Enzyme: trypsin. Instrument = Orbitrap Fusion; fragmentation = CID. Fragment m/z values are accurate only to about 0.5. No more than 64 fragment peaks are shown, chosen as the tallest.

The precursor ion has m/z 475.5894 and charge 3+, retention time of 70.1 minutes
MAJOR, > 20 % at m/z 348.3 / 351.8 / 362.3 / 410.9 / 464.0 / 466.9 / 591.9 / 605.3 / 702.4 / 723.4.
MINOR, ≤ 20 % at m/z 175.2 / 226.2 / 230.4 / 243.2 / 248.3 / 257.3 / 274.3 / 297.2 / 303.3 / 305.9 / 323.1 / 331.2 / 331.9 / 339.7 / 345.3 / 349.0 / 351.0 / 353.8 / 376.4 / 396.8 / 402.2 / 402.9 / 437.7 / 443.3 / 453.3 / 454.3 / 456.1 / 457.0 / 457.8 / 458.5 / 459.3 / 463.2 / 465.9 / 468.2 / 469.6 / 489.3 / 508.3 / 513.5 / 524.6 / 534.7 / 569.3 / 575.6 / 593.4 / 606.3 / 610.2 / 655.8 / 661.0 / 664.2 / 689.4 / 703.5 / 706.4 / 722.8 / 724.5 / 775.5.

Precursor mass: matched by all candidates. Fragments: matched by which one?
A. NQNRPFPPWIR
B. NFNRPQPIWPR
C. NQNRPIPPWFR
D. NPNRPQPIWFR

Option C.

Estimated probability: 99%
Fragment matches: 175.2 is y1 +R, 508.3 is y3 +WF, 605.3 is y4 +P, 702.4 is y5 +P, 351.8 is y5++, 591.9 is y9++, 243.2 is b2 +NQ, 723.4 is b6, 362.3 is b6++, 410.9 is b7++ +P, 459.3 is b8++ +P, 606.3 is y4 M+1, 703.5 is y5 M+1, 724.5 is b6 M+1